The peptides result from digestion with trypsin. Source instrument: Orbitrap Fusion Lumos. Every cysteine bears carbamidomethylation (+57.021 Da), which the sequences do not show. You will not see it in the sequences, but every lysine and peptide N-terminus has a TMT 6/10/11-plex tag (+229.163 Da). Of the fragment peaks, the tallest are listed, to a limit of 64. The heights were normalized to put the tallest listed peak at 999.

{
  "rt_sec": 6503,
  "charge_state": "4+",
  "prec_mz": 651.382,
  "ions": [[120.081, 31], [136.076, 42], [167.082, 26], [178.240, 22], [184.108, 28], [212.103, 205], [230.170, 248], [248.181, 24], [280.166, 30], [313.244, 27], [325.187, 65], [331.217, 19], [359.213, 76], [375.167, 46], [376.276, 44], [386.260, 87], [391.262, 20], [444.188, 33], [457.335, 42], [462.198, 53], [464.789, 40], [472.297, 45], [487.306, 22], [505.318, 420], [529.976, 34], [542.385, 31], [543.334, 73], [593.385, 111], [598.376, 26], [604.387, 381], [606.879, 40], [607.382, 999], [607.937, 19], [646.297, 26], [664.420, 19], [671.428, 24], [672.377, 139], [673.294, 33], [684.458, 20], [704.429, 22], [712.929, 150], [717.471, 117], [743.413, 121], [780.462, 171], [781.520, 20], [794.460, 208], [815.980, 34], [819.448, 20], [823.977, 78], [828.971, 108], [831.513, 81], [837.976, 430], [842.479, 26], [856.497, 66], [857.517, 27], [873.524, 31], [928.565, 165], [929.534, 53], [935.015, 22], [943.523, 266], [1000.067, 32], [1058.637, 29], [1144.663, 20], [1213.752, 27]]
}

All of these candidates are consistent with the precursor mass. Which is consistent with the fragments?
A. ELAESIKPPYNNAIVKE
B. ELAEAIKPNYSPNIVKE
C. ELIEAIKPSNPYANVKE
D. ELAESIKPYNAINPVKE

Answer: B (ELAEAIKPNYSPNIVKE).

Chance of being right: 99%
Ion assignments: immonium Y (136.076) | internal-PN-CO (184.108) | internal-PN (212.103) | tag ion (230.170) | internal-PNI (325.187) | a1 (331.217) | b1 (359.213) | internal-PNY (375.167) | internal-VK (457.335) | internal-PNYS (462.198) | y6^2 (464.789) | b2 (472.297) | y2-H2O (487.306) | y2 (505.318) | internal-AIK (542.385) | b3 (543.334) | b7-H2O^2 (598.376) | y3 (604.387) | b7^2 (607.382) | internal-EAIK (671.428) | b4 (672.377) | internal-PNYSPN (673.294) | internal-NIVK (684.458) | b9^2 (712.929) | y4 (717.471) | b5 (743.413) | b10^2 (794.460) | b11-H2O^2 (828.971) | y5 (831.513) | b11^2 (837.976) | b6 (856.497) | y6 (928.565) | b13-NH3^2 (935.015) | b13^2 (943.523) | b14^2 (1000.067) | b7 (1213.752)